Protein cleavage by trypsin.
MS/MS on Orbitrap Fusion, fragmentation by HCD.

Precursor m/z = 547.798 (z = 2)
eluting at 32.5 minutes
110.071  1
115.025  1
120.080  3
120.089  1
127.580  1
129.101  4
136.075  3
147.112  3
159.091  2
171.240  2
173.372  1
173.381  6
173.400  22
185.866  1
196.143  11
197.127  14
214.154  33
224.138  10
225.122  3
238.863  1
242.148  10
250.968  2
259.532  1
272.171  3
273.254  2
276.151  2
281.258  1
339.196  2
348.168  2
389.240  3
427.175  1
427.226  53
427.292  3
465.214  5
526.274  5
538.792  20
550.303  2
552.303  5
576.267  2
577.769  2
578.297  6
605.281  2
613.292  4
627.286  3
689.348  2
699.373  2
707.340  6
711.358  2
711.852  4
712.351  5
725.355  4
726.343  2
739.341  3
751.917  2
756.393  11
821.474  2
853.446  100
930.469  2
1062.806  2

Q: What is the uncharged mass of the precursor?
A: In daltons, 1093.581, from (m/z − 1.00728) × 2.

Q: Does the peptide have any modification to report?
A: None to report.

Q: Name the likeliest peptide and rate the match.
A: {"QLPGFYLEK": "near certain"}

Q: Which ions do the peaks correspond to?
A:
853.446  y7
427.226  y7²⁺
214.154  a2
538.792  precursor-H2O²⁺
756.393  y6
242.148  b2
224.138  b2-H2O
578.297  int(PGFYL)
707.340  int(PGFYLE)
526.274  b5-NH3
552.303  y4
465.214  int(PGFY)
129.101  y1-H2O
136.075  Imm-Y
225.122  b2-NH3
147.112  y1
389.240  y3
120.080  Imm-F
699.373  y5
930.469  b8-H2O
339.196  b3
276.151  y2